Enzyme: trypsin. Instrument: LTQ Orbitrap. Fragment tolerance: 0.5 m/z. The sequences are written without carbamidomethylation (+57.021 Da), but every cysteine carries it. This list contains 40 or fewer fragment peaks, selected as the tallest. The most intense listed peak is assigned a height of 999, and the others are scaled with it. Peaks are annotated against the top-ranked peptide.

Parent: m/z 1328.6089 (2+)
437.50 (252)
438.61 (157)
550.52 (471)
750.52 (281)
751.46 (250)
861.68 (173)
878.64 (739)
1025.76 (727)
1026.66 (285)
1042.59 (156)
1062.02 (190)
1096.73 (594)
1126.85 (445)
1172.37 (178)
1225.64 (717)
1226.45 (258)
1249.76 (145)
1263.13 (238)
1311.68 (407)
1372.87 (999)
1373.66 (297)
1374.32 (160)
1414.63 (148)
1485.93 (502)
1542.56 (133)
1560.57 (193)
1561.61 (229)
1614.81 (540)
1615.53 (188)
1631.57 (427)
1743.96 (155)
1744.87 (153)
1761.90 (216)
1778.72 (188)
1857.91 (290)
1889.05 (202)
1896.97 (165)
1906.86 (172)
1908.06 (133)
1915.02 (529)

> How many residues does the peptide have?
Peptide length = 23 residues.

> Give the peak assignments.
y3 +YVR 437.50 | y4 +L 550.52 | y6 +SL 750.52 | y7 +Q 878.64 | y8 +F 1025.76 | y9 +A 1096.73 | y10 +E 1225.64 | y11 +F 1372.87 | y12 +I 1485.93 | y13 +E 1614.81 | y14 +E 1743.96 | y15 +N 1857.91 | y16 +G 1915.02 | y19(2+) +SSY 1126.85 | b10 1042.59 | b14 1560.57 | b15 +A 1631.57 | b16 +F 1778.72 | b17 +Q 1906.86 | y7-NH3 861.68 | y16-H2O 1896.97 | b13-NH3 1414.63 | b14-H2O 1542.56 | b16-NH3 1761.90 | y8+i 1026.66 | y10+i 1226.45 | b14+i 1561.61 | y14+i 1744.87

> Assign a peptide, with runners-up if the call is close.
DSSDSSYGNEEIFEAFQSLLYVR
Probability: 0.99

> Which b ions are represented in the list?
b10, b14, b15, b16 and b17.

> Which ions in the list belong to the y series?
y3, y4, y6, y7, y8, y9, y10, y11, y12, y13, y14, y15, y16 and y19.

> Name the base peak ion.
m/z 1372.87 = y11; the last 11 residues (FEAFQSLLYVR), charge 1+.

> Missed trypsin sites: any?
Zero.